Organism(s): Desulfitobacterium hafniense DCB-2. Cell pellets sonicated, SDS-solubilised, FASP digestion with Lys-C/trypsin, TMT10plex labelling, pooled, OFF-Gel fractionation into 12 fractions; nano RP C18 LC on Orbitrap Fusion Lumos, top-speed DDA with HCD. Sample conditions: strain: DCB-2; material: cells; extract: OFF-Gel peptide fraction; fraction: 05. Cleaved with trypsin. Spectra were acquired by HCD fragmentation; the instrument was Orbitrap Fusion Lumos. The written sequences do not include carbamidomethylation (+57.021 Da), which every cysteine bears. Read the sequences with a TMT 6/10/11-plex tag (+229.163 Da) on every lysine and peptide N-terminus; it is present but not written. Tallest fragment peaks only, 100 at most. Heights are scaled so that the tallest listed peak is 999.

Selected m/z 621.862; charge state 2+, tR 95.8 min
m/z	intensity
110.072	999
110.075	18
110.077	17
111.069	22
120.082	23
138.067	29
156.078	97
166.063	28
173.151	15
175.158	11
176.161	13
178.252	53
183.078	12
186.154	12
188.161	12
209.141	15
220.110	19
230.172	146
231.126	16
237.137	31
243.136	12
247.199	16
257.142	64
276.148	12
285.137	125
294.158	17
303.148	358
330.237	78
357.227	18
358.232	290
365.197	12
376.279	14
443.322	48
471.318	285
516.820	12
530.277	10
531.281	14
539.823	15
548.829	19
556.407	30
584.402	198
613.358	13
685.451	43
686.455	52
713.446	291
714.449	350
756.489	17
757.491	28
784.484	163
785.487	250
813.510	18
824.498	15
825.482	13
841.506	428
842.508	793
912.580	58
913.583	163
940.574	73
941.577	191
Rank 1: QLLEAGVHF [almost certain, 99%]
Modifications: only the fixed ones | Calculated monoisotopic mass: 1241.6971 Da | Share of listed intensity explained: 61% | Bonds covered: 7 of 8 | Precursor neutral mass: 1241.709 Da | Order not fixed by the main ion series: H8-F9
Ion assignments:
  110.07 Imm-H
  120.08 Imm-F
  209.14 int. VH-CO
  230.17 whole tag
  237.14 int. VH
  243.14 int. LE
  285.14 y2-H2O
  294.16 int. GVH
  303.15 y2
  330.24 a1
  358.23 b1
  365.20 int. AGVH
  443.32 a2
  471.32 b2
  530.28 y5
  556.41 a3
  584.40 b3
  685.45 a4
  713.45 b4
  756.49 a5
  784.48 b5
  813.51 a6
  841.51 b6
  912.58 a7
  940.57 b7